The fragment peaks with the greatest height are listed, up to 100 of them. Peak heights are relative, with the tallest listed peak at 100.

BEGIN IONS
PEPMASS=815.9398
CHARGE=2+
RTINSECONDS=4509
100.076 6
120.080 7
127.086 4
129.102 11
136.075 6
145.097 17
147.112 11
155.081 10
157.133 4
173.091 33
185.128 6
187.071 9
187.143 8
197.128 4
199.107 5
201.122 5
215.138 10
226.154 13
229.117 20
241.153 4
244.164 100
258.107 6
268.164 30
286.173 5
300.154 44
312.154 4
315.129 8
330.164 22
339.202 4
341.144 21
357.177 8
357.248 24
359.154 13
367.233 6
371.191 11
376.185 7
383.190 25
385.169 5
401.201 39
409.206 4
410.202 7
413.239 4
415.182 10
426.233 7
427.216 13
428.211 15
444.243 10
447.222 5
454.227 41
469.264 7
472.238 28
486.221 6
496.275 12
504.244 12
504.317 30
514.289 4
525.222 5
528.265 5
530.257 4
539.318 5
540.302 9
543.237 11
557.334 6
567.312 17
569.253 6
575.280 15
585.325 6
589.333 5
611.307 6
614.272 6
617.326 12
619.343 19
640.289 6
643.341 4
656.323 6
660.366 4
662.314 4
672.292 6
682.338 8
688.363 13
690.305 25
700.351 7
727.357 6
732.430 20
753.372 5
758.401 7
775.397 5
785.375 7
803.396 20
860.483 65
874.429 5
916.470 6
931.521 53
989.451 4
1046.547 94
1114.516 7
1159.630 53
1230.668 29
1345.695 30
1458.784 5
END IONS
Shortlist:
  ATLDALDAGALDFLPK (near certain, 99%)
Modifications: none | Error: +2.2 ppm | Share of listed intensity explained: 72% | Bond coverage: 13 of 15 | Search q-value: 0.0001 | Protein: Protein-glutamate methylesterase/protein-glutamine glutaminase 1 (cheB1, Q9KQD8) | Species: Vibrio cholerae | Residues the ladder does not order: A1-T2, G9-A10
What each peak is:
147.112,y1
244.164,y2
357.248,y3
504.317,y4
619.343,y5
732.430,y6
860.483,y8
931.521,y9
1046.547,y10
1159.630,y11
1230.668,y12
1345.695,y13
1458.784,y14
173.091,b2
286.173,b3
401.201,b4
472.238,b5
585.325,b6
700.351,b7
129.102,y1-H2O
226.154,y2-H2O
155.081,b2-H2O
268.164,b3-H2O
383.190,b4-H2O
454.227,b5-H2O
567.312,b6-H2O
682.338,b7-H2O
753.372,b8-H2O
145.097,a2
444.243,a5
157.133,internal-AL-CO
185.128,internal-AL
187.071,internal-DA
187.143,internal-TL-CO
197.128,internal-TL-H2O
201.122,internal-LD-CO
215.138,internal-TL
229.117,internal-LD
300.154,internal-LDA
312.154,internal-TLD-H2O
315.129,internal-DAGA
330.164,internal-TLD
357.177,internal-LDAG
371.191,internal-ALDA
376.185,internal-LDF
413.239,internal-LDAL
415.182,internal-DALD
447.222,internal-ALDF
120.080,imm(F)

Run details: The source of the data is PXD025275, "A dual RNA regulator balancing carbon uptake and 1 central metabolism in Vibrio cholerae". The sample was obtained from Vibrio cholerae O1 biovar El Tor str. N16961. Anti-FLAG co-immunoprecipitation from mid-log LB cultures; SP3 cleanup, reduction, alkylation, trypsin digestion; nanoLC on Acclaim PepMap C18 (50 cm) coupled to Q Exactive Plus; Proteome Discoverer SequestHT search. Sample details: material: cell lysate immunoprecipitate; genotype: wild type with SPA-tagged vcdP over-expression plasmid; treatment: anti-FLAG pull-down; medium: LB; time: mid-log phase. Proteins were proteolysed with trypsin. Instrument: Q Exactive Plus; fragmentation: HCD.